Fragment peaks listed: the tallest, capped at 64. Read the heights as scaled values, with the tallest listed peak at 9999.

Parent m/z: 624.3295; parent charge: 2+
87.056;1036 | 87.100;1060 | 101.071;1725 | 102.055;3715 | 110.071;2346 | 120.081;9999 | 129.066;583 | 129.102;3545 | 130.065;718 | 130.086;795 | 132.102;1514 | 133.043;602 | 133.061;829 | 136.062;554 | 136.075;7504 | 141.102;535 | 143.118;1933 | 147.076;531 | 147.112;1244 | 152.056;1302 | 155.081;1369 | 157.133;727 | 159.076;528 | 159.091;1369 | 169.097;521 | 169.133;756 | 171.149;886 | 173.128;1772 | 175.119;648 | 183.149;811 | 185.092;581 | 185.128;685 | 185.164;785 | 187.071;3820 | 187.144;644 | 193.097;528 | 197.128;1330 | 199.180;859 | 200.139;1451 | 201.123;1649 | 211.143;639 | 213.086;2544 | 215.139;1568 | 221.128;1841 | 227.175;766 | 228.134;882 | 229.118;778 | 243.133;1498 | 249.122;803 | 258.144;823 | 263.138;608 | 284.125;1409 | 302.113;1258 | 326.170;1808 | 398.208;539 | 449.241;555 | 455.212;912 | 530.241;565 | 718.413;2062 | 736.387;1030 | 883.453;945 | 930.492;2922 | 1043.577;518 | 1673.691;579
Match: KIEFSLPDLEG
Assignment confidence: 0.65
Precursor neutral mass: 1246.644 Da
Fragment annotation: 530.24 -> y5 | 718.41 -> b6 | 930.49 -> b8 | 1043.58 -> b9 | 187.07 -> y2-H2O | 326.17 -> int(LPD) | 455.21 -> int(PDLE) | 102.06 -> E immonium | 120.08 -> F immonium

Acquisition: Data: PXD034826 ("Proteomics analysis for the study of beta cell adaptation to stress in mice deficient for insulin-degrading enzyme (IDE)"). The biological source of the sample is Mus musculus. Experimental condition: strain: NOD; material: pancreatic islets. Proteins were subjected to digestion with trypsin. The spectra were recorded on timsTOF. Multiply charged fragments may be listed at their singly charged m/z, since the data were charge-deconvoluted.